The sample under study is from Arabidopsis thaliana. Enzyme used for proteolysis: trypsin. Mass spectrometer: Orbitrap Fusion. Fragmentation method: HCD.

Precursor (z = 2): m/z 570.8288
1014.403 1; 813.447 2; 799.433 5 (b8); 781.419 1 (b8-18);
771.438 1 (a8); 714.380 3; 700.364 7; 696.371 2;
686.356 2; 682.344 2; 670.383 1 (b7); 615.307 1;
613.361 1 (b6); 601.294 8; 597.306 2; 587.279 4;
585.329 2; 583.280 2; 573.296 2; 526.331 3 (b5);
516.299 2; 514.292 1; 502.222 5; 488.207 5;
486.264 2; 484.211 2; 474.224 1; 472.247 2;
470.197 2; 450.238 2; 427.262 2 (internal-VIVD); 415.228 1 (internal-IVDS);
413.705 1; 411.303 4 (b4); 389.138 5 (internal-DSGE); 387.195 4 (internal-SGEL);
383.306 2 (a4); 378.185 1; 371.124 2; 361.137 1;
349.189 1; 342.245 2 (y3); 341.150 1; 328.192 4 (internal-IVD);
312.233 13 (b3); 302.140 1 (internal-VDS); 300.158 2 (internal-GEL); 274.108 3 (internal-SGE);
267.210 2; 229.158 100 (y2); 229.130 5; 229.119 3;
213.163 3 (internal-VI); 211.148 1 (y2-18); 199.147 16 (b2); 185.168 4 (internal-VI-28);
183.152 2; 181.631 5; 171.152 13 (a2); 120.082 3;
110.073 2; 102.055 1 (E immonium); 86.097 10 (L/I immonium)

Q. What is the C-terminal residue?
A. That is leucine or isoleucine (L/I).

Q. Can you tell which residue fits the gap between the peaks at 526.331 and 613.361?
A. The gap is 87.030, which matches serine (S), residue mass 87.032.

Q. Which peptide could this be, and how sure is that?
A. VVIVDSGELPL
Certainty: very high, 99%

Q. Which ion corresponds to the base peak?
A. The peak at m/z 229.158 comes from y2, that is, the last 2 residues (PL), charge 1+.

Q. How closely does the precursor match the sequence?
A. The computed m/z is 570.8292; the error is therefore -0.7 ppm.

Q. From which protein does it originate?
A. Peptidyl-prolyl cis-trans isomerase CYP20-1 (CYP20-1, Q9SP02), residues 194 to 204.